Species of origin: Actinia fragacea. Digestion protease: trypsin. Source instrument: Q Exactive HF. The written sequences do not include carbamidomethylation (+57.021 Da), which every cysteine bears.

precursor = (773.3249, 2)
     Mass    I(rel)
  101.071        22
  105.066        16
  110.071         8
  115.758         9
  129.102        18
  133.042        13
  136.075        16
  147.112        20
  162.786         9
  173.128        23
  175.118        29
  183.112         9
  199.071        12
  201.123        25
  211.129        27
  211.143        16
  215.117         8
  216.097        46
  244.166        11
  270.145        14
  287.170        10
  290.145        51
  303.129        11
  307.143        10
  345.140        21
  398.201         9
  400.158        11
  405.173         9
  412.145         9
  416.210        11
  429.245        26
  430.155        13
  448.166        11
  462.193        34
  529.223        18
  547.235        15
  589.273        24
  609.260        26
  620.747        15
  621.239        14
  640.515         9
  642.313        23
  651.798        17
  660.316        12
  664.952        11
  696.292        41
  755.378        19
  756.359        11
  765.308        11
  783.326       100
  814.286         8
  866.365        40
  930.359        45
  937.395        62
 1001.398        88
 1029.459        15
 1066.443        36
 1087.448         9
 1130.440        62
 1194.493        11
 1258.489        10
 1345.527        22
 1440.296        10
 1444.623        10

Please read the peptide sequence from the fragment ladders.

A neutral mass of 1544.635 Da follows from the precursor at m/z 773.3249 with charge 2+.

The y-ion series, read from the C-terminus, with a start of 19.018 (water plus a proton):
y1 175.118: +156.100 = R
y2 290.145: +115.027 = D
y3 405.173: +115.028 = D
y4 462.193: +57.020 = G
y5 609.260: +147.067 = F
y6 696.292: +87.032 = S
y7 783.326: +87.034 = S
y8 930.359: +147.033 = M(+15.99)
y9 1001.398: +71.039 = A
y10 1130.440: +129.042 = E
y11 1258.489: +128.049 = Q
y12 1345.527: +87.038 = S
Interval from the last y ion to the full peptide (MH+): 200.12 = perhaps L/I + S, or T + V (order unknown)

b series read N-terminus first; origin at a proton (1.007):
b2 201.123: +200.116 = perhaps L/I + S, or T + V (order unknown)
b4 416.210: +215.087 = perhaps N + T, or Q + S (order unknown)
b 937.395: +521.185 = a stretch of undetermined residues

These steps get as far as [200.116]SQEAM[Oxidation]SSFGDDR, leaving the gaps open.

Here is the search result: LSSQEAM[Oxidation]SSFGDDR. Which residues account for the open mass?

200.116: LS, 200.116 by calculation
Peptide mass: 1544.641 Da (calculated).

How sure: near certain
Fragment ions:
y1	175.118
y2	290.145
y3	405.173
y4	462.193
y5	609.260
y6	696.292
y7	783.326
y8	930.359
y9	1001.398
y10	1130.440
y11	1258.489
y12	1345.527
b2	201.123
b4	416.210
b9	937.395
y7-H2O	765.308
y8-CH4SO	866.365
y11-CH4SO	1194.493
y11-H2O++	620.747
y11-NH3++	621.239
b2-H2O	183.112
b3-H2O	270.145
b4-H2O	398.201
b10-H2O	1066.443
a2	173.128
int(SQ)	216.097
int(SSQ)	303.129
int(SQE)	345.140
Imm-Q	101.071